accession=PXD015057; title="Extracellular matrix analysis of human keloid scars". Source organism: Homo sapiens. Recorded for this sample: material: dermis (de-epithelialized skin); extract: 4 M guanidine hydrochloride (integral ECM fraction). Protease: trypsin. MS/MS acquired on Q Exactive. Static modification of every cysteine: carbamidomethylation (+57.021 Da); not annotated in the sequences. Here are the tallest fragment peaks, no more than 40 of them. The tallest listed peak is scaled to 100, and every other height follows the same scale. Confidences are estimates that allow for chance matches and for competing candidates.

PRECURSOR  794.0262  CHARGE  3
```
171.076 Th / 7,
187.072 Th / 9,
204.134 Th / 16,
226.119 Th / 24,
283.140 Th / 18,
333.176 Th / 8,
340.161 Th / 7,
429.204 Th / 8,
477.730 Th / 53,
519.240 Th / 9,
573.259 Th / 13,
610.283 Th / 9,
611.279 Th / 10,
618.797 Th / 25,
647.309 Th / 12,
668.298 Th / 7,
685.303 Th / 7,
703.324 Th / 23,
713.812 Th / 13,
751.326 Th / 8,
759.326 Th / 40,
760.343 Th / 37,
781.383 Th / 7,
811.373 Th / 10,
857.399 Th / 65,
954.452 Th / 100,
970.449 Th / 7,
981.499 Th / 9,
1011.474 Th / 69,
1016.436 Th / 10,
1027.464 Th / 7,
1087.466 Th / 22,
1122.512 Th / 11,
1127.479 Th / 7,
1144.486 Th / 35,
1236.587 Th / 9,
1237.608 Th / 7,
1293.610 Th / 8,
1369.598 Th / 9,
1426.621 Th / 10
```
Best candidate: GESGNKGEP(+15.99)GSAGPQGPPGPSGEEGK, probability 0.70; else other, probability 0.30
Precursor neutral mass: 2379.057 Da
Peak assignments: internal-P(+15.99)G (171.076); b2 (187.072); y2 (204.134); internal-PQ (226.119); internal-GPQ (283.140); y3 (333.176); internal-GPQG (340.161); y9^2 (429.204); y10^2 (477.730); y5 (519.240); b6 (573.259); y13-NH3^2 (610.283); y13^2 (618.797); y14^2 (647.309); b15^2 (685.303); y7 (703.324); b16^2 (713.812); b8 (759.326); y8 (760.343); y18^2 (811.373); y9 (857.399); y10 (954.452); y11 (1011.474); b11 (1016.436); b12 (1087.466); y12-NH3 (1122.512); b13 (1144.486); y13 (1236.587); y14 (1293.610); b15 (1369.598); b16 (1426.621)